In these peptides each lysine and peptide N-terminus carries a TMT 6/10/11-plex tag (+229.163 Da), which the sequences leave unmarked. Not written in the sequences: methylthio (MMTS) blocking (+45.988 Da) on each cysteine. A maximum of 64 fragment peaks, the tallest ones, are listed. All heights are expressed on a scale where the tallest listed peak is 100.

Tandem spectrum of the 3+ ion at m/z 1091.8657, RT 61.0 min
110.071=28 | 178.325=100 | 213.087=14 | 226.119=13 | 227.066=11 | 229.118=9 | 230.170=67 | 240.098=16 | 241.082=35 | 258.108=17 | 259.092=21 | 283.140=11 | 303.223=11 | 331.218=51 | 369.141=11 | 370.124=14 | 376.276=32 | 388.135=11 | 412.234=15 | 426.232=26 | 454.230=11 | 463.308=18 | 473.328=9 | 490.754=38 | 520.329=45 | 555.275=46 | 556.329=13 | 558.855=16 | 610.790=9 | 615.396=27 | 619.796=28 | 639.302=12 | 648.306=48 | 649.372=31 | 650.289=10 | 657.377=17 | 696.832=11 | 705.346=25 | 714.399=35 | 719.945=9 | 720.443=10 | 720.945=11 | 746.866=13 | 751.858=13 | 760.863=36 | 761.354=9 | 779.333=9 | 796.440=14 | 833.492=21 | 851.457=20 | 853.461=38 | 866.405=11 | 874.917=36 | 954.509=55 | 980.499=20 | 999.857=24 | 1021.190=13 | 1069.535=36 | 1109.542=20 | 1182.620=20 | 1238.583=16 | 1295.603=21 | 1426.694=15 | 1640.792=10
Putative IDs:
#1 TPGATGHEEEGPQLDVEDLN(+0.98)TGFEGSK - almost certain, 99%
Molecular formula: C134[13C]8H219N33[15N]2O53
Matched intensity: 73%
Bond coverage: 23 of 26
Protein's organism: Mus musculus
Neutral mass: 3272.575 Da
Order not fixed by the main ion series: P2-A4, E17-D18
Ion assignments:
  110.07 Imm-H
  226.12 int(PQ)
  229.12 int(LD)
  230.17 tag ion
  241.08 int(EE-H2O)
  259.09 int(EE)
  283.14 int(GPQ)
  303.22 a1
  331.22 b1
  370.12 int(EEE-H2O)
  376.28 y1
  388.14 int(EEE)
  426.23 b7++
  454.23 int(PQLD)
  463.31 y2
  490.75 b8++
  520.33 y3
  555.28 b9++
  556.33 b4
  610.79 b10-H2O++
  619.80 b10++
  639.30 b11-H2O++
  648.31 b11++
  649.37 y4
  657.38 b5
  696.83 b12++
  714.40 b6
  751.86 b13-H2O++
  760.86 b13++
  796.44 y5
  851.46 b7
  853.46 y6
  866.41 b15-NH3++
  874.92 b15++
  954.51 y7
  980.50 b8
  1069.54 y8
  1109.54 b9
  1182.62 y9
  1238.58 b10
  1295.60 b11
  1426.69 y11
  1640.79 y13

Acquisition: Organism: Mus musculus. Conditions of this sample: strain: C57BL/6J; material: quadriceps muscle; extract: TiO2 phosphopeptide enrichment (acetyl-lysine flow-through); sex: male; mixed groups: young, aged, aged + Corylin, pooled reference. Enzyme used for proteolysis: trypsin. The spectra were recorded on Orbitrap Fusion Lumos.